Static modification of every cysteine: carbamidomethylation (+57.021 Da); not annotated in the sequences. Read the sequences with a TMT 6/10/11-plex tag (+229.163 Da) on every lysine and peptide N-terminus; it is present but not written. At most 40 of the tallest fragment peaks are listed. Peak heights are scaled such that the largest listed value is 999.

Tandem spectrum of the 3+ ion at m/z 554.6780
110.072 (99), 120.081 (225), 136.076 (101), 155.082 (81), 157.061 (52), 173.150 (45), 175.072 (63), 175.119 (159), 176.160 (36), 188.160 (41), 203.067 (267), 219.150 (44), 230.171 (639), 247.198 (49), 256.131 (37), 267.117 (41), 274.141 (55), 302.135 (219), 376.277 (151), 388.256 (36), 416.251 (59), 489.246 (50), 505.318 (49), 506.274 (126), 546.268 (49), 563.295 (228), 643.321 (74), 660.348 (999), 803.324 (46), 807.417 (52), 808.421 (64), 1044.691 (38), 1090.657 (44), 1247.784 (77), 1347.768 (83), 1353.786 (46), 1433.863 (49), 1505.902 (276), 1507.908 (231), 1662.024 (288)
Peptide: WAAEKLEK, probable, 90%
Mods: only the fixed ones
Elemental formula: C69[13C]12H131N14[15N]3O19
Share of listed intensity explained: 23%
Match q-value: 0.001
Precursor neutral mass: 1661.012 Da
Order taken from the database: A2-L6
Peak annotations: 230.171 (tag ion); 1662.024 (p); 376.277 (y1); 416.251 (b1); 505.318 (y2); 388.256 (a1)

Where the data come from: In terms of species, the sample is from Homo sapiens. Digest: trypsin. Mass spectrometer: Q Exactive HF-X. Multiply charged fragments may be listed at their singly charged m/z, since the data were charge-deconvoluted.